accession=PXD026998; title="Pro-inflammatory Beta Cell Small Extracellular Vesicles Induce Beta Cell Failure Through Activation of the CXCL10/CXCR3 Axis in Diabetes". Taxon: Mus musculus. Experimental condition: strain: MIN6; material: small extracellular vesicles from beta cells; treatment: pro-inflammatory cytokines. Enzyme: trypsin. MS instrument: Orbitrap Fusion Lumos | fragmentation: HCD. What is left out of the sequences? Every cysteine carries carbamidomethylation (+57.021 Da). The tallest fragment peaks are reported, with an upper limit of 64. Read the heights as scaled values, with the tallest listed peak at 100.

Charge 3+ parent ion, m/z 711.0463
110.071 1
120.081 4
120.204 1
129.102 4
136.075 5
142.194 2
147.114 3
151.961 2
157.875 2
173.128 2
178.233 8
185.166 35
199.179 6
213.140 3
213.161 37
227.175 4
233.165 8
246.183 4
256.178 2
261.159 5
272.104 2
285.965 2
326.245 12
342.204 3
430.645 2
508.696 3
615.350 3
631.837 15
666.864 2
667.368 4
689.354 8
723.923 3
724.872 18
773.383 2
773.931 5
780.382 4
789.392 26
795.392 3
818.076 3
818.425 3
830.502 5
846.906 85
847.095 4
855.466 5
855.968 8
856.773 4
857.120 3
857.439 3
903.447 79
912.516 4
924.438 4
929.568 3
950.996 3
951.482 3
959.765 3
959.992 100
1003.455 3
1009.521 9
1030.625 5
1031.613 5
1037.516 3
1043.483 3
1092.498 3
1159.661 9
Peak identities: y12^2+ (631.84); y13^2+ +D (689.35); y14^2+ +A (724.87); y15^2+ +E (789.39); y16^2+ +D (846.91); y17^2+ +L (903.45); y18^2+ +I (959.99); y19^2+ +V (1009.52); b2 +IV (213.16); b3 +I (326.25); y15-H2O^2+ (780.38); y18-NH3^2+ (951.48); a2 (185.17); IL-CO internal (199.18); IL internal (227.18); ILD internal (342.20)
Best match: IVILDEADSMTSAAQAALRR
ID confidence: probable
Formula: C89H155N27O31S; Precursor mass error: +3.2 ppm; Intensity explained: 72%; Bond coverage: 8 of 19; Species: Mus musculus; Precursor neutral mass: 2130.117 Da; Order taken from the database: S9-R20